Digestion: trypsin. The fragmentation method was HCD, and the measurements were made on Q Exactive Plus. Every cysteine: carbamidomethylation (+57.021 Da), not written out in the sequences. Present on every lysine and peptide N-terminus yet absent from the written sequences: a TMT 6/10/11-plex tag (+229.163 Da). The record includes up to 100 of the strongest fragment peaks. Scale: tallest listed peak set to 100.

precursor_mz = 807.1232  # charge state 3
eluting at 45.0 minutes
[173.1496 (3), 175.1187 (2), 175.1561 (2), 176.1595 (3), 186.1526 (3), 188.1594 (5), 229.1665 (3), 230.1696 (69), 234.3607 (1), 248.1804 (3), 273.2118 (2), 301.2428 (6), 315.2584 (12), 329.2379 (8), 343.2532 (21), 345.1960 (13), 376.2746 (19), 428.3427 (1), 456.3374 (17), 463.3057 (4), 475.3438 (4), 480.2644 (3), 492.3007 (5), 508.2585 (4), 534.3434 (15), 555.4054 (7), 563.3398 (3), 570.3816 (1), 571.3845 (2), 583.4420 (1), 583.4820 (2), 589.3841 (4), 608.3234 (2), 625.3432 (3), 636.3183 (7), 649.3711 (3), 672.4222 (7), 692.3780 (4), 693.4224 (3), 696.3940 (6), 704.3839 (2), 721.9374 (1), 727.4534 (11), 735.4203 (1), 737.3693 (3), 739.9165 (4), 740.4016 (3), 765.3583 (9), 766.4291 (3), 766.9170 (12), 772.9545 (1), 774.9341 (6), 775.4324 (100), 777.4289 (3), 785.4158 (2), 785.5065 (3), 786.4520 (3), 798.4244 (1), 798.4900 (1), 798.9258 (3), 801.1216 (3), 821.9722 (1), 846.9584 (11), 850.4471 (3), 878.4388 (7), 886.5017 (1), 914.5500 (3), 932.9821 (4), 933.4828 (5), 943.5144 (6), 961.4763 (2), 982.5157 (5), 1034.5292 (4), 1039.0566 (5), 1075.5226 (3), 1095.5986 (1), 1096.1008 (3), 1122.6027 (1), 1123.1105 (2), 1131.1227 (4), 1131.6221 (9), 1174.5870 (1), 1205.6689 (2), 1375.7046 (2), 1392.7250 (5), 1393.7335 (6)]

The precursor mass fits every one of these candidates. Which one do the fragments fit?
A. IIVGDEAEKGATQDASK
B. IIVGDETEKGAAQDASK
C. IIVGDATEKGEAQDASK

Candidate C, IIVGDATEKGEAQDASK.

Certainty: very strong
Identified fragments: {"y1": 376.2746, "y2": 463.3057, "y3": 534.3434, "y4": 649.3711, "y5": 777.4289, "y8": 1034.5292, "y9(2+)": 696.3940, "y12(2+)": 846.9584, "y14(2+)": 932.9821, "y15(2+)": 982.5157, "y16(2+)": 1039.0566, "b1": 343.2532, "b2": 456.3374, "b3": 555.4054, "b5": 727.4534, "b6": 798.4900, "b9(2+)": 693.4224, "b10(2+)": 721.9374, "b11(2+)": 786.4520, "b12(2+)": 821.9722, "b14(2+)": 943.5144, "a1": 315.2584, "a2": 428.3427, "precursor-18(3+)": 801.1216, "tag ion": 230.1696, "y14(2+)+i": 933.4828}